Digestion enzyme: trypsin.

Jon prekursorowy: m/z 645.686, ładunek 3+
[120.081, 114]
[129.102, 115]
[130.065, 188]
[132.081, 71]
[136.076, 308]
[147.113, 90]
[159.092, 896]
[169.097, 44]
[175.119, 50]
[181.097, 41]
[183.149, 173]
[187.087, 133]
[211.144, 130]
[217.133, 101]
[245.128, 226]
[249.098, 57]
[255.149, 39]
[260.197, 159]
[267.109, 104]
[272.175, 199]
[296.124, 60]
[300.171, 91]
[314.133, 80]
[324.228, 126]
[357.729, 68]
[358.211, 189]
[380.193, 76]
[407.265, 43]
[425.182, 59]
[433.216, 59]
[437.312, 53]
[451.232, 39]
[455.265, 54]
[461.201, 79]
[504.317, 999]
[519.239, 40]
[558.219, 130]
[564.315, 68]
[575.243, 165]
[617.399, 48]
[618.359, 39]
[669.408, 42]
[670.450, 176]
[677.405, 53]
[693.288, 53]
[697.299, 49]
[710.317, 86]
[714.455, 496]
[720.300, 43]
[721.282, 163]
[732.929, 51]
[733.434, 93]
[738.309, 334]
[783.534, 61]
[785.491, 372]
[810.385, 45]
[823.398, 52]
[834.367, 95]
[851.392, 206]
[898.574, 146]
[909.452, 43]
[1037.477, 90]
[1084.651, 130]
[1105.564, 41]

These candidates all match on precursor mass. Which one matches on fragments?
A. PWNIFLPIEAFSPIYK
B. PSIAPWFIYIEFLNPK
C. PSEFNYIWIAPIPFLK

Answer: C, PSEFNYIWIAPIPFLK. Matched b and y ions per candidate: 1 for A, 3 for B and 16 for C.

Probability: 0.99
Peak labels: 120.081 is imm(F); 129.102 is y1-H2O; 136.076 is imm(Y); 147.113 is y1; 159.092 is imm(W); 169.097 is int AP; 183.149 is int PI-CO; 211.144 is int PI; 217.133 is int PF-CO; 245.128 is int PF; 260.197 is y2; 272.175 is int IW-CO; 296.124 is b3-H2O; 300.171 is int IW; 314.133 is b3; 357.729 is y6²⁺; 358.211 is int IPF; 407.265 is y3; 425.182 is int FNY; 455.265 is int PIPF; 461.201 is b4; 504.317 is y4; 558.219 is b5-NH3; 575.243 is b5; 617.399 is y5; 710.317 is a6; 714.455 is y6; 720.300 is b6-H2O; 721.282 is b6-NH3; 738.309 is b6; 785.491 is y7; 823.398 is a7; 834.367 is b7-NH3; 851.392 is b7; 898.574 is y8; 1037.477 is b8; 1084.651 is y9